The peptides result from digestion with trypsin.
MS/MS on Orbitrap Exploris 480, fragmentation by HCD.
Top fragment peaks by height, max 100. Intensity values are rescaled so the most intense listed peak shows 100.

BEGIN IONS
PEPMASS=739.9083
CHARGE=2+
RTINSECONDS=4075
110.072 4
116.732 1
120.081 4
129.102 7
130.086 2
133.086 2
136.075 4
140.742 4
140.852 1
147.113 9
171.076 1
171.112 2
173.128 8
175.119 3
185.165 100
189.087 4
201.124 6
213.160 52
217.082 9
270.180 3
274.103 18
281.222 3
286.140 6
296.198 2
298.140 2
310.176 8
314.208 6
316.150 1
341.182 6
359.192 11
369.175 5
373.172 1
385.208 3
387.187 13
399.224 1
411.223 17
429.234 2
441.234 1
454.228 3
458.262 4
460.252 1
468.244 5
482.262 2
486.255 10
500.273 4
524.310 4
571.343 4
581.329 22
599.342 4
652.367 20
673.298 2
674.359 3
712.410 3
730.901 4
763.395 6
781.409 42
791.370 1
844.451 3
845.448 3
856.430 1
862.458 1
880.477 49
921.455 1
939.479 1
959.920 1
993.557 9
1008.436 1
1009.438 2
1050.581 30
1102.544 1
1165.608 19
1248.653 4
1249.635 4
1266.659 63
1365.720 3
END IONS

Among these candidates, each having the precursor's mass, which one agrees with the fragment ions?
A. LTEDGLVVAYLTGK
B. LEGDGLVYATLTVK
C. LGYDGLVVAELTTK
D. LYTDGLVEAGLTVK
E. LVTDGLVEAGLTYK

Choice E (LVTDGLVEAGLTYK). Matched fragment ions of the b and y series: 4 for A, 2 for B, 3 for C, 2 for D and 18 for E.

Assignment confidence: 99%
Annotation:
147.113 y1
310.176 y2
411.223 y3
524.310 y4
581.329 y5
652.367 y6
781.409 y7
880.477 y8
993.557 y9
1050.581 y10
1165.608 y11
1266.659 y12
1365.720 y13
213.160 b2
314.208 b3
429.234 b4
486.255 b5
599.342 b6
129.102 y1-18
130.086 y1-17
763.395 y7-18
862.458 y8-18
1248.653 y12-18
1249.635 y12-17
674.359 y13-18^2
296.198 b3-18
468.244 b5-18
185.165 a2
458.262 a5
571.343 a6
730.901 p-18^2
171.112 internal GL
173.128 internal VT-28
189.087 internal TD-28
201.124 internal VT
217.082 internal TD
270.180 internal GLV
274.103 internal TDG
286.140 internal DGL
298.140 internal VTD-18
316.150 internal VTD
373.172 internal VTDG
385.208 internal DGLV
387.187 internal TDGL
399.224 internal GLVE
136.075 Y immonium